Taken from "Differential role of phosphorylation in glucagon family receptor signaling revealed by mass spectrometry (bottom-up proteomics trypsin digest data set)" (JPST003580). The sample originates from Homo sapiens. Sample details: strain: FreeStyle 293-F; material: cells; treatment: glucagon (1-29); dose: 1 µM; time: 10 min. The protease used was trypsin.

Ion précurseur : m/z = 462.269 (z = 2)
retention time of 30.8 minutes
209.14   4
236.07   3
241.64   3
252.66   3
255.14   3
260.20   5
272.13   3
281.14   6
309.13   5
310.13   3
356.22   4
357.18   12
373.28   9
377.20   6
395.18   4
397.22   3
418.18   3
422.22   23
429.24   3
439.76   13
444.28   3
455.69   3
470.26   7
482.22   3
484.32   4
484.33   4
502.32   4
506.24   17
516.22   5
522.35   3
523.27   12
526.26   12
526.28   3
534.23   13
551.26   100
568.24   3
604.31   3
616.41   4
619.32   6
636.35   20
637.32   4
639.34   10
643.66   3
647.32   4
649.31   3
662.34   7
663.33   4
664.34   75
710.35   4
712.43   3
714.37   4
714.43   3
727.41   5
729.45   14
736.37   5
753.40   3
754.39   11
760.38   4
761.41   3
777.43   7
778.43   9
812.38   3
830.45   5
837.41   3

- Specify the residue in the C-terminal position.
  K (lysine).

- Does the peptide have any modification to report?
  Yes (carbamidomethylation on the N-terminus).

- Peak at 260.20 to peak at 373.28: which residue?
  With a residue mass of 113.08, leucine or isoleucine (L/I) matches the gap of 113.08.

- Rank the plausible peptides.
  [Carbamidomethyl]-HNLEIIK
Chance of being right: 85%
Also possible: H[Carbamidomethyl]NLEIIK (prob. 5%)
The site of the modification is ambiguous.

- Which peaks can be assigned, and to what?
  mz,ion
260.20,y2
309.13,b2
356.22,y6-H2O++
357.18,internal NLE
373.28,y3
422.22,b3
470.26,internal NLEI
484.32,y4-H2O
502.32,y4
523.27,a4
534.23,b4-NH3
551.26,b4
636.35,a5
647.32,b5-NH3
664.34,b5
712.43,y6-NH3
729.45,y6
777.43,b6

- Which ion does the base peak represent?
  At m/z 551.26 the ion is b4, which denotes the first 4 residues (HNLE), charge 1+.